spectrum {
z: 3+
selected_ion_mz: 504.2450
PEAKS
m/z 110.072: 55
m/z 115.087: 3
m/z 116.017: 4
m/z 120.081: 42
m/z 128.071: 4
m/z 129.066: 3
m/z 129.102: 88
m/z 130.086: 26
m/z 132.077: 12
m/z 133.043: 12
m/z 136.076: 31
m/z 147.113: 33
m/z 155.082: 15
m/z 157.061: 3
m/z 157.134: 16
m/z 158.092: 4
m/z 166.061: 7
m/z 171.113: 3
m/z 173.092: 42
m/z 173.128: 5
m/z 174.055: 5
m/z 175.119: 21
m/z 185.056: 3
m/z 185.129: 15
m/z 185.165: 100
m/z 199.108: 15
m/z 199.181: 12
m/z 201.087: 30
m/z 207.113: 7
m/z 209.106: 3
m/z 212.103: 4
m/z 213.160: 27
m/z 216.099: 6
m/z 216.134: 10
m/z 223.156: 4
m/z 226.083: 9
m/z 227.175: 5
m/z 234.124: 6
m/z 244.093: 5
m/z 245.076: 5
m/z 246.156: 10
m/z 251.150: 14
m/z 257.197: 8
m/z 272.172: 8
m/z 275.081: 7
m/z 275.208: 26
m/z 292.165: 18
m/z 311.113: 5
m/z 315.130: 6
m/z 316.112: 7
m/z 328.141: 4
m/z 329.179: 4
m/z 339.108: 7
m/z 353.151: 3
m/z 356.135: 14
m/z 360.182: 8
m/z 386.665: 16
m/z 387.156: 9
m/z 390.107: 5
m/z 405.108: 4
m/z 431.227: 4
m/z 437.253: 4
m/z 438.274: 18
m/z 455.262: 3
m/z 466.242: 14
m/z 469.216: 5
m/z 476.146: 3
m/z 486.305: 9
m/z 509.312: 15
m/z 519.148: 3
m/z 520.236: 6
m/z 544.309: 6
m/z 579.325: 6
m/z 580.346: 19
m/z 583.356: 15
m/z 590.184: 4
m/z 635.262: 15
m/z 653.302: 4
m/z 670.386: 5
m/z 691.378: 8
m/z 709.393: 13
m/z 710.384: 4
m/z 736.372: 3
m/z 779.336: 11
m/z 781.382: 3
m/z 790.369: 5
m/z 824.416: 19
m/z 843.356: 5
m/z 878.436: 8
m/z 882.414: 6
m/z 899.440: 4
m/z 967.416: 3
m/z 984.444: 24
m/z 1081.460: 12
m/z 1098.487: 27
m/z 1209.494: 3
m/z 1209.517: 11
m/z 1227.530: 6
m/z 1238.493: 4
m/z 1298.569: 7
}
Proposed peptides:
#1 VLAENC(cam)DEAAYKK - secure
Calculated mass: 1509.7133 Da | Termini: one end was not made by the enzyme
Annotated peaks: 129.102 y1-H2O, 130.086 y1-NH3, 133.043 Imm-C(cam), 136.076 Imm-Y, 147.113 y1, 185.165 a2, 213.160 b2, 257.197 y2-H2O, 275.208 y2, 315.130 AEN internal, 316.112 DEA internal, 390.107 NC(cam)D internal, 405.108 C(cam)DE internal, 438.274 y3, 476.146 C(cam)DEA internal, 509.312 y4, 519.148 ENC(cam)D internal, 580.346 y5, 691.378 y6-H2O, 709.393 y6, 824.416 y7, 967.416 y8-NH3, 984.444 y8, 1081.460 y9-NH3, 1098.487 y9, 1209.517 y10-H2O, 1227.530 y10, 1298.569 y11

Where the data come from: The study covers Spodoptera frugiperda and Trichoplusia ni. Conditions of this sample: strain: Sf21; material: cells; extract: tryptic peptides, high pH reversed-phase prefractionated; method: MaxQuant Andromeda peak list, HCD FTMS. The enzyme used for digestion was trypsin. Fragment m/z values are singly charged equivalents where a charge could be assigned, and as recorded otherwise.